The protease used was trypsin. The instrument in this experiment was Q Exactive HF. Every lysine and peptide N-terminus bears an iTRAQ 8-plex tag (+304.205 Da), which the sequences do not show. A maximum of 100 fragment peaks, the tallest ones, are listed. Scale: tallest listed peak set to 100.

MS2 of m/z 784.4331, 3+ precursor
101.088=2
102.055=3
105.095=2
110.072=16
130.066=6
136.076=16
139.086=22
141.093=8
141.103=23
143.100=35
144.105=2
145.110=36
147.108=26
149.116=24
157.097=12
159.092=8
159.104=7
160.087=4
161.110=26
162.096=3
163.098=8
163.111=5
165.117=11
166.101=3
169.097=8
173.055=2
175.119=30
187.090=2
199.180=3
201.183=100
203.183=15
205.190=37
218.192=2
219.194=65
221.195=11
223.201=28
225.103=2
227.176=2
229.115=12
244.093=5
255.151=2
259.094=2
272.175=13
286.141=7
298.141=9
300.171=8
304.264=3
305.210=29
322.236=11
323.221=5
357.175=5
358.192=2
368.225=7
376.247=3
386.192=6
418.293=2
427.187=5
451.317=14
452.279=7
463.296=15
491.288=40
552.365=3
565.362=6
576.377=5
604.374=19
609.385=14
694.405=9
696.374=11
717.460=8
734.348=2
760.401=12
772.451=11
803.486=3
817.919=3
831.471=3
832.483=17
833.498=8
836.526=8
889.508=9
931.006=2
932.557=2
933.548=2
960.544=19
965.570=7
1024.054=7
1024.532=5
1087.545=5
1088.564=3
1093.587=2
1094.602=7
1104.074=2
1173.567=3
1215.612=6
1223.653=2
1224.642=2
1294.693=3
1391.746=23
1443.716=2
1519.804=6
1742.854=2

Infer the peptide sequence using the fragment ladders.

The precursor ion at m/z 784.4331 carries charge 3+, so its neutral mass is 2350.277 Da.

y ions read from the C-terminal end; the starting point is water plus a proton (19.018):
y1 175.119: +156.101 = R
y ion 836.526: +661.407 = a stretch that the mass alone does not identify
y ion 965.570: +129.044 = E
y ion 1094.602: +129.032 = E
y ion 1223.653: +129.051 = E
y ion 1294.693: +71.040 = A
y ion 1391.746: +97.053 = P
y ion 1519.804: +128.058 = maybe Q, or A + G; order not shown
Difference between MH+ and the last y ion: 831.48 = a stretch that the mass alone does not identify

Here is the b series, read from the N-terminus and starting from a proton (1.007):
b1 491.288: +490.281 = W with the terminal +304.21
b2 604.374: +113.086 = L/I
b3 717.460: +113.086 = L/I
b4 832.483: +115.023 = D
b5 889.508: +57.025 = G
b6 960.544: +71.036 = A

From these steps alone: WLLDGAPAEEE[661.407 Da]R. L stands for leucine or isoleucine, which have the same mass.

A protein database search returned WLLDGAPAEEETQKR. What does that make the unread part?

Gap 661.407 -> TQK[+304.2054] (661.407)
The peptide's calculated mass is 2350.274 Da.

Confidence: very strong
Peak annotations: y1 175.119; y4 836.526; y5 965.570; y6 1094.602; y7 1223.653; y8 1294.693; y9 1391.746; y9(2+) 696.374; y11 1519.804; y11(2+) 760.401; y12(2+) 817.919; y14(2+) 931.006; b1 491.288; b2 604.374; b3 717.460; b4 832.483; b5 889.508; b6 960.544; a1 463.296; a2 576.377; a6 932.557; internal DGA 244.093; internal LDG 286.141; internal PAE 298.141; internal LDGA 357.175; E immonium 102.055; W immonium 159.092; whole tag 305.210